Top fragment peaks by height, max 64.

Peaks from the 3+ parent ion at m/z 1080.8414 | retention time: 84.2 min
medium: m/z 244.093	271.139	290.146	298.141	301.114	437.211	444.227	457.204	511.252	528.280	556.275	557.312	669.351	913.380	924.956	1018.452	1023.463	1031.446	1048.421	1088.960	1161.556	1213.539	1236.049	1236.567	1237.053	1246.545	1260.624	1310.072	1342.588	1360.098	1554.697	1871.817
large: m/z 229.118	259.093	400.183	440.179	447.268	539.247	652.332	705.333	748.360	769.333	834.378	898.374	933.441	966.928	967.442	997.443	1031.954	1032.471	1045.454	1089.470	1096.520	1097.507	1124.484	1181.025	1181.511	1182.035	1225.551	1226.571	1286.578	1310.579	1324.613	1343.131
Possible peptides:
#1 VGNEGVITVEENKGMETEVEVVEGM[Oxidation]QFDR, 0.99
Modifications: oxidation on M25
Calculated mass: 3239.4962 Da
Precursor error: +1.9 ppm
Matched intensity: 48%
Observed mass: 3239.502 Da
Stretches of unproven order: V1-N3, V9-K13, G14-E16, T17-E18, G24-Q26, D28-R29
Marked peaks: [(271.139, "b3"), (290.146, "y2"), (301.114, "internal GNE"), (400.183, "b4"), (437.211, "y3"), (440.179, "b5-NH3"), (457.204, "b5"), (528.280, "a6"), (539.247, "b6-NH3"), (556.275, "b6"), (652.332, "b7-NH3"), (669.351, "b7"), (705.333, "y6-CH4SO"), (769.333, "y6"), (834.378, "y7-CH4SO"), (898.374, "y7"), (933.441, "y8-CH4SO"), (997.443, "y8"), (1096.520, "y9"), (1161.556, "y10-CH4SO"), (1225.551, "y10"), (1236.049, "y21^2"), (1260.624, "y11-CH4SO"), (1286.578, "y22^2"), (1324.613, "y11"), (1343.131, "y23^2"), (1554.697, "y13"), (1871.817, "y16")]

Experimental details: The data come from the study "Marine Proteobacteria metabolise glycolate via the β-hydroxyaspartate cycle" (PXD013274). The sample under study is from Paracoccus denitrificans PD1222. Sample conditions: strain: PD1222; material: cells; time: mid-exponential phase; extract: SDS lysate, tryptic peptides (SP3). Digestion enzyme: trypsin. Instrument of acquisition: Q Exactive.